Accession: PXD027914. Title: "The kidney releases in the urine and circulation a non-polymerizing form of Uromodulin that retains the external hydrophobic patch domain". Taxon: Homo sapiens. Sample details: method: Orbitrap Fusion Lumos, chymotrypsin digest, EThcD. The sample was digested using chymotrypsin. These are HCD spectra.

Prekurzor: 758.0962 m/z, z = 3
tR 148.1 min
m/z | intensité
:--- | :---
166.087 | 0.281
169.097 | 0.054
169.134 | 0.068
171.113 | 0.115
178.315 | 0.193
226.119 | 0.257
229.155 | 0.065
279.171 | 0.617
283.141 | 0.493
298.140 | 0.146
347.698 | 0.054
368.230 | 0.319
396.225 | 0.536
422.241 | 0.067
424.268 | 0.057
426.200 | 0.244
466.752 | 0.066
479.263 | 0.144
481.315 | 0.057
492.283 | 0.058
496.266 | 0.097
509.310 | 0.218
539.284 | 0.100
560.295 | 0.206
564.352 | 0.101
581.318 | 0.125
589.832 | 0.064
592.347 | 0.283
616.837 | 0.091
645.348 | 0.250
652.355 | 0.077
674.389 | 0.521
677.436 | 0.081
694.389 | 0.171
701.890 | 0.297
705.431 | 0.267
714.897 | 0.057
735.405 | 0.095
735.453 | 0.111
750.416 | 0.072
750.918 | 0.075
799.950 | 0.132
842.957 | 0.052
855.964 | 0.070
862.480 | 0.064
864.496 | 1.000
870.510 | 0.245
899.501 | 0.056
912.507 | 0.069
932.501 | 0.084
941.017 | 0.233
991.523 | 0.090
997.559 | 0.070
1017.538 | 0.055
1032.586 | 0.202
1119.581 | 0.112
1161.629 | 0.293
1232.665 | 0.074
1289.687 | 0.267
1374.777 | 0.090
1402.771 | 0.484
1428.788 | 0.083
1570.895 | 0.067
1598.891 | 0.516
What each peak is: 166.087 y1 +F, 279.171 y2 +L, 674.389 y6, 870.510 y8 +PV, 171.113 b2 +AV, 424.268 b4 +PR, 735.453 b7 +PTL, 368.230 b7++, 864.496 b8 +E, 1032.586 b10 +PA, 1161.629 b11 +E, 581.318 b11++, 1289.687 b12 +Q, 645.348 b12++, 1402.771 b13 +L, 701.890 b13++, 750.416 b14++ +P, 1598.891 b15 +V, 799.950 b15++, 912.507 b17++ +PQ, 941.017 b18++ +G, 997.559 b19++ +I, 932.501 b18-NH3++, 1374.777 a13, 1570.895 a15, 169.097 int. PA, 226.119 int. PQ, 283.141 int. PQG, 298.140 int. EPA, 396.225 int. PQGI, 422.241 int. PVPQ, 426.200 int. PAEQ, 479.263 int. PVPQG, 509.310 int. PQGIL, 539.284 int. PAEQL, 592.347 int. PVPQGI, 694.389 int. PRPTLE, 750.918 b14++ M+1
Best match: AVPRPTLEPAEQLPVPQGILF
Chance of being right: 99%
Runners-up: none in contention
Molecular formula: C106H170N26O29; Error: +1.8 ppm; Share of listed intensity explained: 80%; Bond coverage: 14 of 20; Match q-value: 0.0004; Source protein: Glutathione hydrolase 6 (GGT6, Q6P531); Taxon: Homo sapiens; Precursor neutral mass: 2271.267 Da